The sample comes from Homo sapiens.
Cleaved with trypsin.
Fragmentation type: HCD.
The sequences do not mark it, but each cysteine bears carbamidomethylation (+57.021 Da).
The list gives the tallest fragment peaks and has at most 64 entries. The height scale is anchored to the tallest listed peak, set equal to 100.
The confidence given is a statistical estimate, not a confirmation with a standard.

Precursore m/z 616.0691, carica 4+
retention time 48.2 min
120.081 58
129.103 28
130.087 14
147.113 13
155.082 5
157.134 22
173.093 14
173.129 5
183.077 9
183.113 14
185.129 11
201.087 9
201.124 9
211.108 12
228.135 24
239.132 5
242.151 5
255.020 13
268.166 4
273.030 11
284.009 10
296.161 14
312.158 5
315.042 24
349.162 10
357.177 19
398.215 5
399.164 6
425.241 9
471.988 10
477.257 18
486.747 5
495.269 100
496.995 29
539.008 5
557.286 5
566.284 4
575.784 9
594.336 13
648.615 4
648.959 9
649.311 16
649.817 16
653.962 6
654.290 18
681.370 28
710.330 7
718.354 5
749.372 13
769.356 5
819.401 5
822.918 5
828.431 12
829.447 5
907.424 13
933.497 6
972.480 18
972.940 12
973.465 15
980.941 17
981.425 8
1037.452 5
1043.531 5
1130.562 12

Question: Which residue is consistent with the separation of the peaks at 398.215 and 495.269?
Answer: gap=97.054; residue=proline (P); residue mass=97.053

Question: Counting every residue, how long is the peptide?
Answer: The peptide has 24 residues.

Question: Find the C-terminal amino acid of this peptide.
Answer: Lysine (K).

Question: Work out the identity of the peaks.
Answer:
- 120.081: immonium F
- 129.103: y1-H2O
- 130.087: y1-NH3
- 147.113: y1
- 155.082: internal PG
- 173.129: internal LS-CO
- 183.113: internal LS-H2O
- 201.124: internal LS
- 211.108: b2-NH3
- 228.135: b2
- 349.162: internal PGGH
- 357.177: b3
- 398.215: y4
- 486.747: y10²⁺
- 495.269: y5
- 557.286: b5
- 566.284: b10²⁺
- 594.336: y6
- 681.370: y7
- 828.431: y8
- 972.480: y10
- 1043.531: y11
- 1130.562: y12

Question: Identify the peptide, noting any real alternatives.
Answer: LNELSKGLM[Oxidation]ESISAGSFSVPGGHK [high]

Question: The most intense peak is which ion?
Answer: m/z 495.269 is identified as y5, representing the last 5 residues (PGGHK), charge 1+.

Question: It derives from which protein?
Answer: Guanylate-binding protein 6 (GBP6, Q6ZN66), residues 410 to 433.